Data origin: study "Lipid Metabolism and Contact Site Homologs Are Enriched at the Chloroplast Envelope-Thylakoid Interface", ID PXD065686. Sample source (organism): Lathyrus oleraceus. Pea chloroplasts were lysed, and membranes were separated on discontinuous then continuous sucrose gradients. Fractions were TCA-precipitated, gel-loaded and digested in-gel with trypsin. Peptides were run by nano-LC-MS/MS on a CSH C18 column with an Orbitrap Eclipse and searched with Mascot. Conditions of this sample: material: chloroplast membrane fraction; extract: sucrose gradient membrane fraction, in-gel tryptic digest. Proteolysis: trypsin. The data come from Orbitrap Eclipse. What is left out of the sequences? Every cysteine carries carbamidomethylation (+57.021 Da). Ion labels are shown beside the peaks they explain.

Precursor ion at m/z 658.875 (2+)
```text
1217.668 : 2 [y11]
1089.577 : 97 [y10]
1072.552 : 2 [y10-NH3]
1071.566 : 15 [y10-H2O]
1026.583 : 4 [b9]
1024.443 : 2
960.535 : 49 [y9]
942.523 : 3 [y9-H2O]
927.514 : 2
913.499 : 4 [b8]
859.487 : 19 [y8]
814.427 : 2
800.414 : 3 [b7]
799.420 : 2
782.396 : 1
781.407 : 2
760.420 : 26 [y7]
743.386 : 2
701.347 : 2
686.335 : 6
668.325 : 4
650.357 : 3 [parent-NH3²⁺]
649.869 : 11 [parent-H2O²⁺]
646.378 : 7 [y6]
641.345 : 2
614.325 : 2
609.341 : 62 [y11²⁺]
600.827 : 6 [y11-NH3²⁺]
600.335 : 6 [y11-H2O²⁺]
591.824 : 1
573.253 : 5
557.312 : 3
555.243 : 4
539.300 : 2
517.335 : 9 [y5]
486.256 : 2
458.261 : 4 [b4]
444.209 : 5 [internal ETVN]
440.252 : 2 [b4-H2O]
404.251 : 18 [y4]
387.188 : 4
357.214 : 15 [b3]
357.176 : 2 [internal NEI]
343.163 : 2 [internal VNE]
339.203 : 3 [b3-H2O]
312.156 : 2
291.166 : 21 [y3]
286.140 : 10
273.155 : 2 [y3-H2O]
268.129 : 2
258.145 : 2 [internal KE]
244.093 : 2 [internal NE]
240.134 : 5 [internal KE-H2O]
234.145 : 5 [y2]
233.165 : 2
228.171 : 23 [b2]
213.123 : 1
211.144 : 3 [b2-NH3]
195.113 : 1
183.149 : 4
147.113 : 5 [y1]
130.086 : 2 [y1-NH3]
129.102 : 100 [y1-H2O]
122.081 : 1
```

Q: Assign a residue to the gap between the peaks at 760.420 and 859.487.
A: The spacing of 99.067 matches valine (V), whose residue mass is 99.068.

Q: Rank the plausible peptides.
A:
  VKETVNEIIGSK, probability 99%

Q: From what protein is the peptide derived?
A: Cyanobacterial aminoacyl-tRNA synthetase CAAD domain-containing protein (KIW84_045588, A0A9D4XJG1, Pisum sativum), residues 156 to 167.

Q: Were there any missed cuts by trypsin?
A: Uncut after K2; total 1.

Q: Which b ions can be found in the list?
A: b2, b3, b4, b7, b8 and b9.

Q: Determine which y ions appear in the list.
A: y1, y2, y3, y4, y5, y6, y7, y8, y9, y10 and y11.